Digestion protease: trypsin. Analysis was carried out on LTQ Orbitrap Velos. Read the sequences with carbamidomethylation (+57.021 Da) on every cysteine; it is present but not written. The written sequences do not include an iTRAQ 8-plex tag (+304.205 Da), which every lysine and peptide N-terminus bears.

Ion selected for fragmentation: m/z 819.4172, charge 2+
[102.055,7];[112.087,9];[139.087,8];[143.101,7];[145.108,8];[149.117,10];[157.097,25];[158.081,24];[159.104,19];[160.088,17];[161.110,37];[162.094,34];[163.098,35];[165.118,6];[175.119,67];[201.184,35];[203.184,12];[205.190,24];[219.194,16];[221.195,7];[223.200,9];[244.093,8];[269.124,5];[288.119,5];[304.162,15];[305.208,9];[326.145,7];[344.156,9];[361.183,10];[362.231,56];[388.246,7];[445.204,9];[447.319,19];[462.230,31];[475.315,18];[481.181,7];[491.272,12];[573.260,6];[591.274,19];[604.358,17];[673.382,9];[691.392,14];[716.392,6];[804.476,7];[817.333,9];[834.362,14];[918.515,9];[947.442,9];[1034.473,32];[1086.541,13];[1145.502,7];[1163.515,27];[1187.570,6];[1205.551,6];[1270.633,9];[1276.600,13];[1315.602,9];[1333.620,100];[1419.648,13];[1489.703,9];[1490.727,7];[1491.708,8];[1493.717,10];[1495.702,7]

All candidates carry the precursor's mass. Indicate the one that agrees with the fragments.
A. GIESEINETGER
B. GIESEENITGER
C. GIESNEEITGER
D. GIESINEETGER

GIESINEETGER, option D. b and y ions matched to peaks: 13 for A, 12 for B, 12 for C and 16 for D.

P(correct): 99%
Ions assigned:
- y1, 175.119
- b1, 362.231
- y9, 1034.473
- y4, 462.230
- y10, 1163.515
- a2, 447.319
- y5, 591.274
- b2, 475.315
- b3, 604.358
- y2, 304.162
- b4, 691.392
- y7, 834.362
- y11, 1276.600
- y3, 361.183
- y3-NH3, 344.156
- y4-NH3, 445.204
- b6, 918.515
- y7-NH3, 817.333
- y8, 947.442
- immonium R-NH3, 112.087
- b4-H2O, 673.382
- internal NE, 244.093
- immonium E, 102.055
- b5, 804.476
- y10-H2O, 1145.502
- y5-H2O, 573.260
- internal ETG, 288.119